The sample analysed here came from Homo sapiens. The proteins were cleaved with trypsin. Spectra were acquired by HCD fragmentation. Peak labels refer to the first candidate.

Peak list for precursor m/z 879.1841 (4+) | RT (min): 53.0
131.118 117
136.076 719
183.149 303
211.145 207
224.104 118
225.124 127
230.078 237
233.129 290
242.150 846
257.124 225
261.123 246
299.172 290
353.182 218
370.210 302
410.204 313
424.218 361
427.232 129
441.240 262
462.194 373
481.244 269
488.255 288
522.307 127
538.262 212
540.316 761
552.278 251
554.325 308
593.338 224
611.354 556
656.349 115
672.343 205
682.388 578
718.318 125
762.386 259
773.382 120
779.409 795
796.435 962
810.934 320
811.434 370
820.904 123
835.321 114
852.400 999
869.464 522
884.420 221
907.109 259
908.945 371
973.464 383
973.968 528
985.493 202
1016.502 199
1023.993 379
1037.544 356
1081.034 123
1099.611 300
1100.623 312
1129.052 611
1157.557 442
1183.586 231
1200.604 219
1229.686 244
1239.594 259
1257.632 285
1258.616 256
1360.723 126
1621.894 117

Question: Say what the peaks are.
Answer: {"y4": 488.255, "y6": 656.349, "y8": 869.464, "y15²⁺": 852.400, "y16²⁺": 908.945, "y17²⁺": 973.464, "y18²⁺": 1023.993, "y20²⁺": 1129.052, "y21²⁺": 1157.557, "b2": 242.150, "b3": 370.210, "b4": 427.232, "b5": 540.316, "b6": 611.354, "b7": 682.388, "b8": 796.435, "b11": 1037.544, "b12": 1200.604, "b13": 1257.632, "y23-H2O²⁺": 1258.616, "b2-NH3": 225.124, "b3-NH3": 353.182, "b4-NH3": 410.204, "b5-H2O": 522.307, "b6-H2O": 593.338, "b8-NH3": 779.409, "b12-NH3": 1183.586, "int. PL-CO": 183.149, "int. PL": 211.145, "int. QQ": 257.124, "int. QGL": 299.172, "int. PLTE": 441.240, "int. PLTEL": 554.325, "imm Y": 136.076, "y17²⁺ 13C": 973.968}

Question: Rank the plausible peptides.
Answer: LQQGLAANPSGYGPLTELPDWSYADGRPAPPM[+15.9949]K, probability 99%

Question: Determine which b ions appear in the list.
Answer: b2, b3, b4, b5, b6, b7, b8, b11, b12 and b13.

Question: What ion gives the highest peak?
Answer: The m/z 852.400 peak is y15²⁺, meaning the last 15 residues (PDWSYADGRPAPPMK), charge 2+.

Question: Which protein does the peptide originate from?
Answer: Large ribosomal subunit protein mL52 (MRPL52, Q86TS9), residues 29 to 61.

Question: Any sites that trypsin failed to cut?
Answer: None.